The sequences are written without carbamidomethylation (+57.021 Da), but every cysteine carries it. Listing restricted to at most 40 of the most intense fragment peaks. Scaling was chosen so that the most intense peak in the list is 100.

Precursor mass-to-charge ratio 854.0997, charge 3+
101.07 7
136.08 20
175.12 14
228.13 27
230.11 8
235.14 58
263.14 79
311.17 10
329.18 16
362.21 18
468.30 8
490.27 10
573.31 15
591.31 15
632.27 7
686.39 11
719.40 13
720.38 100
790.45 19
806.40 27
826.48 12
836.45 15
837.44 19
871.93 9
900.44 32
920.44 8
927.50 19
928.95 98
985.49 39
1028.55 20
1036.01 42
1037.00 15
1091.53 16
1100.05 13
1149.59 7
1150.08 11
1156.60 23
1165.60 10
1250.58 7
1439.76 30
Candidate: YVVQTLGGMGDPSVQTHATQLTTR, 99%
PTMs: none
Formula: C109H178N32O37S
Error: +0.8 ppm
Explained intensity: 85%
Neutral mass: 2559.277 Da
Residues whose order the peaks leave open: Y1-V2, G10-D11, P12-V14, T19-T23
Annotated peaks:
101.07 7 imm. Q
136.08 20 imm. Y
175.12 14 y1
228.13 27 internal VQ
230.11 8 internal QT
235.14 58 a2
263.14 79 b2
311.17 10 internal VQT-H2O
329.18 16 internal VQT
362.21 18 b3
468.30 8 none
490.27 10 b4
573.31 15 b5-H2O
591.31 15 b5
632.27 7 none
686.39 11 b6-H2O
719.40 13 y6
720.38 100 y13++
790.45 19 y7
806.40 27 y15++
826.48 12 none
836.45 15 none
837.44 19 none
871.93 9 y16++
900.44 32 y17++
920.44 8 y18-NH3++
927.50 19 y8
928.95 98 y18++
985.49 39 y19++
1028.55 20 y9
1036.01 42 none
1037.00 15 none
1091.53 16 y21-NH3++
1100.05 13 y21++
1149.59 7 y22++
1150.08 11 y22++ isotope
1156.60 23 y10
1165.60 10 none
1250.58 7 none
1439.76 30 y13

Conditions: The proteins underwent trypsin digestion. The instrument in this experiment was Orbitrap Exploris 480; ions were fragmented by HCD.